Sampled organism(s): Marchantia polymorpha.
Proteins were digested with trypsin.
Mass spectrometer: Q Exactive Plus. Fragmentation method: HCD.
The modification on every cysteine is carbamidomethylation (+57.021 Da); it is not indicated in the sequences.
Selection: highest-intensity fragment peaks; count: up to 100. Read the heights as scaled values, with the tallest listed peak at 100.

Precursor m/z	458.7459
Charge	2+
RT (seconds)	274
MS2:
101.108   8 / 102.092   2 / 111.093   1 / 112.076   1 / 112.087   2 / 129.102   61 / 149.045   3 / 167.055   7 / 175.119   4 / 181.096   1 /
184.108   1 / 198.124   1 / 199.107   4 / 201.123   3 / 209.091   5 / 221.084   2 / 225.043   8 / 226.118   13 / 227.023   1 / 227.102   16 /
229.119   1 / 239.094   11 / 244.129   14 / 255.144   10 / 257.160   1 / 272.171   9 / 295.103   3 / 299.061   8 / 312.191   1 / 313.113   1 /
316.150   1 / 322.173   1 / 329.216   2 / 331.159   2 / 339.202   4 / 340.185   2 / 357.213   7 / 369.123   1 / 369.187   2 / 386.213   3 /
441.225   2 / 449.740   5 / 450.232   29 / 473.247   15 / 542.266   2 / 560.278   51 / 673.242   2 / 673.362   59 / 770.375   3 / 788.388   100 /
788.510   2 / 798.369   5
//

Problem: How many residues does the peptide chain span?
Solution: 8 residues.

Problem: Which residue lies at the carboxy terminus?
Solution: Arginine, symbol R.

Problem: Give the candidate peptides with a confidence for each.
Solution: KDISSNPR
Match confidence: near certain, 99%

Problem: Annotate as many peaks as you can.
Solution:
101.11 a1
112.09 R-NH3 immonium
175.12 y1
201.12 IS internal
226.12 b2-H2O
227.10 b2-NH3
229.12 DI internal
244.13 b2
255.14 y2-NH3
272.17 y2
316.15 DIS internal
329.22 a3
339.20 b3-H2O
340.19 b3-NH3
357.21 b3
369.19 y3-NH3
386.21 y3
449.74 parent-H2O^2
450.23 parent-NH3^2
473.25 y4
542.27 y5-H2O
560.28 y5
673.36 y6
770.38 y7-H2O
788.39 y7

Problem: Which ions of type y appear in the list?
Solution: y1, y2, y3, y4, y5, y6 and y7.